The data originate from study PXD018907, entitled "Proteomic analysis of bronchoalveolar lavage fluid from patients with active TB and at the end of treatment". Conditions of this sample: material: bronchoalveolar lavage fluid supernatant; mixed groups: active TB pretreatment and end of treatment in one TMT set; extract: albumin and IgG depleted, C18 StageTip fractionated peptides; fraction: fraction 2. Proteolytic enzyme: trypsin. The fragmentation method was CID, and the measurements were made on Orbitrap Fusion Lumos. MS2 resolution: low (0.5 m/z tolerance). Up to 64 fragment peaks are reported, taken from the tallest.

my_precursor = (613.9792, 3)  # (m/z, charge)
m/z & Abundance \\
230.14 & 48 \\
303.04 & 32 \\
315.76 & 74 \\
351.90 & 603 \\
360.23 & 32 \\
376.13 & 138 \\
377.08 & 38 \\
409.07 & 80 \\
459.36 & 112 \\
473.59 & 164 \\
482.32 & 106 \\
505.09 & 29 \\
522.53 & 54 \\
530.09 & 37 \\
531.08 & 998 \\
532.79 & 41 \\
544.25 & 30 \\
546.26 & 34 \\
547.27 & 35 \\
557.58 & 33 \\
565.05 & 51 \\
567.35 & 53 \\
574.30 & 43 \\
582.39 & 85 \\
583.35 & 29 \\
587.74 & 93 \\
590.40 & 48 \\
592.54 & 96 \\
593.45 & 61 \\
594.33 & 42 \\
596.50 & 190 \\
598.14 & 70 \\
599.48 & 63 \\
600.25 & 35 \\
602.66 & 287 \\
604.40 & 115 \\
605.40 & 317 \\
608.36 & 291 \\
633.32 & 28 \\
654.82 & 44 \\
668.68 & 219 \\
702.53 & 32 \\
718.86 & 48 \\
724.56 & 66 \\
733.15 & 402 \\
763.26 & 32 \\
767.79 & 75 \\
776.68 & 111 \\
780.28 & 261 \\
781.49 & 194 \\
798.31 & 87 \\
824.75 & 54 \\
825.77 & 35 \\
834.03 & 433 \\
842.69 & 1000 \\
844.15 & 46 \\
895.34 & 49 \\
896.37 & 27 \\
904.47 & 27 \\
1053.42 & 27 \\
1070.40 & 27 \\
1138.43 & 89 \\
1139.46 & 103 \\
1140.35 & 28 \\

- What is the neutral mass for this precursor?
  It comes to 1838.916 Da, via (m/z − 1.00728) × 3.

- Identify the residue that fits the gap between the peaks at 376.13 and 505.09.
  Delta = 128.96; match: glutamate (E) (residue mass 129.04).

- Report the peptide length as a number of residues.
  The peptide is 11 residues long.

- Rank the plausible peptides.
  [TMT6plex]-K[TMT6plex]DNEDFQESNR
Certainty: confident, 99%
Alternatives: nothing close

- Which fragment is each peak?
  531.08 b5++, 351.90 b2++, 733.15 b8++, 608.36 precursor-H2O+++, 780.28 y6, 668.68 b7++, 473.59 b4++, 376.13 y3, 604.40 b6++, 776.68 b9++, 1138.43 y9, 798.31 b3-H2O, 895.34 y7, 377.08 y3 13C, 702.53 b2, 505.09 y4, 633.32 y5, 896.37 y7 13C